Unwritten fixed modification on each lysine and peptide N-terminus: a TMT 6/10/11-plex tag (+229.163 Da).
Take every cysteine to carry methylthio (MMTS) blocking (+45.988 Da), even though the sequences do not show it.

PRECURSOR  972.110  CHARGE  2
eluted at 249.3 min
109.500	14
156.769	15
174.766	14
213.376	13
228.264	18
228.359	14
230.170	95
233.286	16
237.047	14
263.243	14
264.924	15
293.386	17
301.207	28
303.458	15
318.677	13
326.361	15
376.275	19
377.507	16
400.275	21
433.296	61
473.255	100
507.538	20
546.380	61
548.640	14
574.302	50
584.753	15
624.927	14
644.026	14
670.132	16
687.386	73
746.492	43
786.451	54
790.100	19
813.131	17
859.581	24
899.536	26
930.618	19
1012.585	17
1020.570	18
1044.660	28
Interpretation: AGDTIVLNAISILGK, 0.90
PTMs: only the fixed ones | Molecular formula: C82[13C]8H157N19[15N]2O25 | Explained intensity: 62% | Bond coverage: 12 of 14 | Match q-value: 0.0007 | Precursor neutral mass: 1942.205 Da | Residues the ladder does not order: G2-D3, S11-I12
Peak assignments: 230.170 -> cleaved tag, 301.207 -> b(1), 376.275 -> y(1), 433.296 -> y(2), 473.255 -> b(3), 546.380 -> y(3), 574.302 -> b(4), 687.386 -> b(5), 746.492 -> y(5), 786.451 -> b(6), 859.581 -> y(6), 899.536 -> b(7), 930.618 -> y(7), 1044.660 -> y(8)

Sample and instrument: Species of origin: Oryctolagus cuniculus. Sample details: strain: New Zealand White; material: left ventricular myocardium; tmt channels: daunorubicin-treated and saline control, 3 animals each. Digestion protease: trypsin. MS/MS on Q Exactive, fragmentation by HCD.